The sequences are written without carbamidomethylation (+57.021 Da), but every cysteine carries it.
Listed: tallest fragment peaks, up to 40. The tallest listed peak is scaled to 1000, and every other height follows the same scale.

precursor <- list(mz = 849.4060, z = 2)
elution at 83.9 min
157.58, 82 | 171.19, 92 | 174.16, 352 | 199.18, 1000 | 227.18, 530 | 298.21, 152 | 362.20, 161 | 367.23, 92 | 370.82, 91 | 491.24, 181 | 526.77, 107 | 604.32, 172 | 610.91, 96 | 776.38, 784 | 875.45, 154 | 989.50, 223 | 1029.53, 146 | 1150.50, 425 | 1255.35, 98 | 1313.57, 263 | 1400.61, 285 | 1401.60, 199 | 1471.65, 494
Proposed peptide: IIAIM[+15.9949]NESTEFEER
Certainty: 0.60
Lower-ranked matches: other 0.40
Peaks accounted for:
157.58, 82 "unassigned" | 171.19, 92 "unassigned" | 174.16, 352 "unassigned" | 199.18, 1000 "a2" | 227.18, 530 "b2" | 298.21, 152 "b3" | 362.20, 161 "unassigned" | 367.23, 92 "unassigned" | 370.82, 91 "unassigned" | 491.24, 181 "unassigned" | 526.77, 107 "unassigned" | 604.32, 172 "unassigned" | 610.91, 96 "unassigned" | 776.38, 784 "unassigned" | 875.45, 154 "unassigned" | 989.50, 223 "b9" | 1029.53, 146 "unassigned" | 1150.50, 425 "unassigned" | 1255.35, 98 "unassigned" | 1313.57, 263 "unassigned" | 1400.61, 285 "y11" | 1401.60, 199 "unassigned" | 1471.65, 494 "y12"

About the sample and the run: In terms of species, the sample is from Homo sapiens. Enzymatic digestion was performed using trypsin. Instrument = Orbitrap Exploris 480; fragmentation = HCD.